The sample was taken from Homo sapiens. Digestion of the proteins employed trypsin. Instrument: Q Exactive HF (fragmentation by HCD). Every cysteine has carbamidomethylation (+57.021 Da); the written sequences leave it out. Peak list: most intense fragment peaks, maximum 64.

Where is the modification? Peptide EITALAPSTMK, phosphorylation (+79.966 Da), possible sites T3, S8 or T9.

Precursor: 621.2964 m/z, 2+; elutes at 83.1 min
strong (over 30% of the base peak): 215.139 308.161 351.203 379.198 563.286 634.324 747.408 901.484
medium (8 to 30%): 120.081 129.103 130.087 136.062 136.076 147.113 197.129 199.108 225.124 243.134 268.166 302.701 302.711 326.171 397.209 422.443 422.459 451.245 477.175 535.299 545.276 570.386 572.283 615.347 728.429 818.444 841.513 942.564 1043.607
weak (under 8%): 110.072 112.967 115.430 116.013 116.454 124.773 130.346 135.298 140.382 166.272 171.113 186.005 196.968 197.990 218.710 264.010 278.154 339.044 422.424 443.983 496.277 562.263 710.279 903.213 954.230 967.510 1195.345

Site assignment: T3 (EIT(+79.97)ALAPSTMK). There is a fit between y_5 at 563.286, y_6 at 634.324 and y_7 at 747.408 and T3, and none between y_5 at 563.286, y_6 at 634.324 and y_7 at 747.408 and S8. Putting the modification on T3 matches y_3 at 379.198, y_5 at 563.286 and y_6 at 634.324; putting it on T9 does not.

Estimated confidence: 99%
Matched peaks:
y_1	147.11
y_2	278.15
y_3	379.20
y_5	563.29
y_6	634.32
y_7	747.41
y_8	818.44
b_2	243.13
y_1-H2O	129.10
y_1-NH3	130.09
y_5-H2O	545.28
y_9-H3PO4	901.48
y_9-H3PO4++	451.25
b_2-H2O	225.12
b_3-H3PO4	326.17
b_4-H3PO4	397.21
b_4-H2O	477.18
a_2	215.14